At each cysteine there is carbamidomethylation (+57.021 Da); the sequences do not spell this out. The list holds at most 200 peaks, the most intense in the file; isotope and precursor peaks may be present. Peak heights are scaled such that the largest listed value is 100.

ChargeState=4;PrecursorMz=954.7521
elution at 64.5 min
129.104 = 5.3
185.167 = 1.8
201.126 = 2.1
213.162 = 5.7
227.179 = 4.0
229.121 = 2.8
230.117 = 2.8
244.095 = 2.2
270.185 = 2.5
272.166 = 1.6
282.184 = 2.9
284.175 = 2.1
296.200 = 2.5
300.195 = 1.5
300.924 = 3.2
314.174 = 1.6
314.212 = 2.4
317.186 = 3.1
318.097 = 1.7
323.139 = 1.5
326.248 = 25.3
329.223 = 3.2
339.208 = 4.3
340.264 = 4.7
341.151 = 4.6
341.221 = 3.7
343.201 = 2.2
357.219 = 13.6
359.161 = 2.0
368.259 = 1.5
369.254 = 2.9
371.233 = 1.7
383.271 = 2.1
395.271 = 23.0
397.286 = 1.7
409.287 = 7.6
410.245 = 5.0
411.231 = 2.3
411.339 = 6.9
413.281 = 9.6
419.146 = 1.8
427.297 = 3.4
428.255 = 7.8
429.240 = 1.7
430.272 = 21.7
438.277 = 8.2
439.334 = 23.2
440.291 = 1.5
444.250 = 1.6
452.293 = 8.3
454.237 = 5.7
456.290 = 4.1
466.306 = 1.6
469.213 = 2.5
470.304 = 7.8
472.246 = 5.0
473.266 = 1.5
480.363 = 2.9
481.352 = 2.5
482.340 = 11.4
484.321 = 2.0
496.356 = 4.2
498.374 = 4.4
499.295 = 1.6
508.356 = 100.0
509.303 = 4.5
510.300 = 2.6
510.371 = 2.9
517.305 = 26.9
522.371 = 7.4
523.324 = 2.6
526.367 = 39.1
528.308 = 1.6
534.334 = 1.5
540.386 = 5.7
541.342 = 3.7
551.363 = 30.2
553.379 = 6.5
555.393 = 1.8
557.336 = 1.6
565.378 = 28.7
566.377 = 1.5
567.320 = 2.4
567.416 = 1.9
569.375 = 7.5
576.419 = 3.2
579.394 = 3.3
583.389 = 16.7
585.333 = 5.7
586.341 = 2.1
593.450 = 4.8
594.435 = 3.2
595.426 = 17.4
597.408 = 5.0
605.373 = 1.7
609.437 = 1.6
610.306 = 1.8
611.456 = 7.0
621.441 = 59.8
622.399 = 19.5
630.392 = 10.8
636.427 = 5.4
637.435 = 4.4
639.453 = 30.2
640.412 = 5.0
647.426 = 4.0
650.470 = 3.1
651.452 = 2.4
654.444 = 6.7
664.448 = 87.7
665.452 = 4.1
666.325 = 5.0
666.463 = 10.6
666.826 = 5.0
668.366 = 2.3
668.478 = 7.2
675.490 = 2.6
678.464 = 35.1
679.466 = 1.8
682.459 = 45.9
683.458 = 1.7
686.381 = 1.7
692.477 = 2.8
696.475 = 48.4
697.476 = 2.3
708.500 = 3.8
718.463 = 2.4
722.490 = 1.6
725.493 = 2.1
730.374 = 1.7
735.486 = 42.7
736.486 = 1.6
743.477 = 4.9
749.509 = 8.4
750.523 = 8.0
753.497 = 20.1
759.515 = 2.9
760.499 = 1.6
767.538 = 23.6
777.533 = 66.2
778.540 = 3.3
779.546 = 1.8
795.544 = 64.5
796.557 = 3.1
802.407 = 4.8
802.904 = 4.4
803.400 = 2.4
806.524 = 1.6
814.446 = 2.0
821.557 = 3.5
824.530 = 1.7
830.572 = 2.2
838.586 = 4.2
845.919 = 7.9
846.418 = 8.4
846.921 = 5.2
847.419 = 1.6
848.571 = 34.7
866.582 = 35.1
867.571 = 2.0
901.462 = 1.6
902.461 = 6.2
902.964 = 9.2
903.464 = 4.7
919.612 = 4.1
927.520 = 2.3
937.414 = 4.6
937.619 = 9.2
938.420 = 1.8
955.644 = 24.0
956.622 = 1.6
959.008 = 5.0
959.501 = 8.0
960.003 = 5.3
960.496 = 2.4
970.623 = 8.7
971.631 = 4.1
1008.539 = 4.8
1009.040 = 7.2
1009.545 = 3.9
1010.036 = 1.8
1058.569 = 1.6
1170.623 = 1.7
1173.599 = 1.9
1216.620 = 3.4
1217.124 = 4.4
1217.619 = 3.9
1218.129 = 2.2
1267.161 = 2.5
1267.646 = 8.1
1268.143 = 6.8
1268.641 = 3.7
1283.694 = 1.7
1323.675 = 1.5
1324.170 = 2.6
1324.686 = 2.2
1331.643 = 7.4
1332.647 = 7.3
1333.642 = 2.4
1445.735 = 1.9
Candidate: EASALLTQLDQLTSDDVVILSGSKPPSLPDDYYHK - 90%
Chemical formula: C169H267N41O59
Precursor error: +16.8 ppm
Intensity explained: 12%
Bond coverage: 19 of 34
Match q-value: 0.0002
Taxon: Carnobacterium maltaromaticum
Order taken from the database: E1-A4, D10-Q11, S14-V17, G22-S23, P25-L28, P29-D31, H34-K35
Fragment annotation:
129.104: y1-H2O
284.175: y2
341.151: b4-H2O
359.161: b4
444.250: a5
454.237: b5-H2O
469.213: y7^2
472.246: b5
557.336: a6
567.320: b6-H2O
585.333: b6
586.341: b6 iso1
610.306: y4
666.325: y11^2
666.826: y11^2 iso1
668.366: b7-H2O
686.381: b7
730.374: y12^2
802.407: y14^2
802.904: y14^2 iso1
803.400: y14^2 iso2
814.446: b8
845.919: y15^2
846.418: y15^2 iso1
846.921: y15^2 iso2
847.419: y15^2 iso3
902.461: y16^2
902.964: y16^2 iso1
903.464: y16^2 iso2
927.520: b9
937.414: y7
938.420: y7 iso1
959.008: y17^2
959.501: y17^2 iso1
960.003: y17^2 iso2
1008.539: y18^2
1009.040: y18^2 iso1
1009.545: y18^2 iso2
1170.623: b11
1216.620: y22^2
1217.124: y22^2 iso1
1217.619: y22^2 iso2
1218.129: y22^2 iso3
1283.694: b12
1323.675: y24^2
1324.170: y24^2 iso1
1331.643: y11
1332.647: y11 iso1
1333.642: y11 iso2

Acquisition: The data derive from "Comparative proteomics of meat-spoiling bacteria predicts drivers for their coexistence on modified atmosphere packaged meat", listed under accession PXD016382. Proteins were cut into peptides with trypsin. Instrument and fragmentation method: Q Exactive HF-X, HCD.